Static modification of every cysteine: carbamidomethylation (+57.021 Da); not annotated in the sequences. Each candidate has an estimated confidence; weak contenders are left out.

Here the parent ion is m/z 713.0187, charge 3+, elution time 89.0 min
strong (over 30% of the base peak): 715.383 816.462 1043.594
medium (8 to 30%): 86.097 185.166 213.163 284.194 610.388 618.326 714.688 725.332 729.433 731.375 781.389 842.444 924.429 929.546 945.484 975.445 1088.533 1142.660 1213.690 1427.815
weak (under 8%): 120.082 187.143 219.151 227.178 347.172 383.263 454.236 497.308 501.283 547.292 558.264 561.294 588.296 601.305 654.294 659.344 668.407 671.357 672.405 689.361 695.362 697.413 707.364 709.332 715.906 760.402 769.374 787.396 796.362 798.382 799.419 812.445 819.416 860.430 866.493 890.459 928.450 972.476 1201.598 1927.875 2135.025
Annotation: 654.294 [y_5+], 725.332 [y_6+ +A], 796.362 [y_7+ +A], 924.429 [y_9+ +GA], 769.374 [y_15++], 812.445 [b_8+], 972.476 [b_9+ +C], 454.236 [b_5-H2O+], 695.362 [b_7-H2O+], 187.143 [a_2+], 86.097 [imm(L/I)]
Putative peptide: TLADAQIVCLGAGAAAISCM[Oxidation]K
Probability correct: 0.90
Alternative assignments: none
Modifications: oxidation on M20
Intensity explained: 13%
Backbone bonds with an ion: 7 of 20
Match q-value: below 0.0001
Residues the ladder does not order: T1-Q6, I7-V8, L10-A12, G13-A14, I17-K21

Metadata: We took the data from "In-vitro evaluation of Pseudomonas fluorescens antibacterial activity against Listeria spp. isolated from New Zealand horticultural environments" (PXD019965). The biological material was derived from Pseudomonas fluorescens. Proteolysis: trypsin. Spectra from TripleTOF 6600.